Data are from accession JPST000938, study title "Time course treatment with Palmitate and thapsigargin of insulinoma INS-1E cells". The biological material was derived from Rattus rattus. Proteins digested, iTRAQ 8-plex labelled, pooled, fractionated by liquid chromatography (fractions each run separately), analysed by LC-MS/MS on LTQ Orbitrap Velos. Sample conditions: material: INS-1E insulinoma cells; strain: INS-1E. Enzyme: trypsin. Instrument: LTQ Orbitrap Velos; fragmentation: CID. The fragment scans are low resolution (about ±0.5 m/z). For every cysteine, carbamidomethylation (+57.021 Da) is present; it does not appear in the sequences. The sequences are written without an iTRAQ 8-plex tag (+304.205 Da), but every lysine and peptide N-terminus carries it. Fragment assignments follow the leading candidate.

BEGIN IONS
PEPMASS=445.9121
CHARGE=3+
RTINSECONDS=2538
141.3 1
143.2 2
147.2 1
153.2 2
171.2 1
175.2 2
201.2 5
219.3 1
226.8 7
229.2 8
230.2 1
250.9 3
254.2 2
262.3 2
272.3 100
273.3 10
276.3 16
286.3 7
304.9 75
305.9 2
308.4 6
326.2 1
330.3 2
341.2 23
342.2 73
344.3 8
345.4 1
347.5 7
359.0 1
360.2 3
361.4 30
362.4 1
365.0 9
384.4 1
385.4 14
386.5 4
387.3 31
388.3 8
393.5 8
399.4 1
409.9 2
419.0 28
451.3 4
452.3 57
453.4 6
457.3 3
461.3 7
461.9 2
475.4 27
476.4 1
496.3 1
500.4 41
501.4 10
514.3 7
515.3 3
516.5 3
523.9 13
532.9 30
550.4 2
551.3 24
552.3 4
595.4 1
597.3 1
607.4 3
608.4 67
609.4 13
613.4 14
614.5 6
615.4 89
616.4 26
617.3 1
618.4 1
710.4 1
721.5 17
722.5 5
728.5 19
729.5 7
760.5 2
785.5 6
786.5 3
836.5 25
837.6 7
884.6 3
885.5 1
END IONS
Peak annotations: 175.2 -> y1, 250.9 -> y4^2, 272.3 -> y2, 276.3 -> b2^2, 304.9 -> b3^2, 308.4 -> y5^2, 361.4 -> b4^2, 365.0 -> y6^2, 387.3 -> y3, 388.3 -> y3 13C, 393.5 -> y7^2, 419.0 -> b5^2, 452.3 -> b1, 453.4 -> b1 13C, 475.4 -> b6^2, 500.4 -> y4, 501.4 -> y4 13C, 523.9 -> b7-H2O^2, 532.9 -> b7^2, 551.3 -> b2, 552.3 -> b2 13C, 608.4 -> b3, 609.4 -> b3 13C, 615.4 -> y5, 616.4 -> y5 13C, 721.5 -> b4, 722.5 -> b4 13C, 728.5 -> y6, 729.5 -> y6 13C, 785.5 -> y7, 786.5 -> y7 13C, 836.5 -> b5, 837.6 -> b5 13C, 884.6 -> y8, 885.5 -> y8 13C
Putative peptide: M(ox)VGLDIDPR
Match confidence: 99%
Modified residues: oxidation on M1
Mass error: -2.0 ppm
Order not shown by the fragments: none